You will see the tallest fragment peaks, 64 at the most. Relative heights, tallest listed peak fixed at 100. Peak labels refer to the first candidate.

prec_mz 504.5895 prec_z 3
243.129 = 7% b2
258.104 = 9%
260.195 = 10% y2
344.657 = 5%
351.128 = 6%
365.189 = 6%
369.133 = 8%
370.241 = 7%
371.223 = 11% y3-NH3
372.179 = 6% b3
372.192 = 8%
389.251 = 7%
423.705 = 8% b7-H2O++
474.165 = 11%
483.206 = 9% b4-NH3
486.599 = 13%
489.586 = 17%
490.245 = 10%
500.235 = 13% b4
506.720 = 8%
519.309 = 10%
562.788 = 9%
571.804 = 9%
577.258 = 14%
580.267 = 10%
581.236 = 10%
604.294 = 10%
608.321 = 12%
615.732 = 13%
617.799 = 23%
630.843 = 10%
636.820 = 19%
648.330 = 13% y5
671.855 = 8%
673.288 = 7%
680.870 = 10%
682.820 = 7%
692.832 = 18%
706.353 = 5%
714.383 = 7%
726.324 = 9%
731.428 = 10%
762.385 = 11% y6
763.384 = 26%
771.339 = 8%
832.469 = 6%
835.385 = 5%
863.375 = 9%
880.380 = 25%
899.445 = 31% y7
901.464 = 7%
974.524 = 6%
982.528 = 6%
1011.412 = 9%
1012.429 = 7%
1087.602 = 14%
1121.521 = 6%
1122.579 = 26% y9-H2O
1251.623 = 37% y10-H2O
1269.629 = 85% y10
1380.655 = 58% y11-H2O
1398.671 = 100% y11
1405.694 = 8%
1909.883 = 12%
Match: LEEQLHNEMQLK
Confidence: very strong
Other possibilities: nothing close
Molecular formula: C64H106N18O22S
Error: +1.1 ppm
Species: Homo sapiens
Observed mass: 1510.747 Da

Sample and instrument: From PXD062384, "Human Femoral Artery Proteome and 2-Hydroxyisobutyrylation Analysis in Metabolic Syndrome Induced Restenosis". Source species: Homo sapiens. Proteins were proteolysed with trypsin. Measured on timsTOF Pro. These are deconvoluted peaks, so an ion of higher charge, the precursor included, can appear at its 1+ m/z.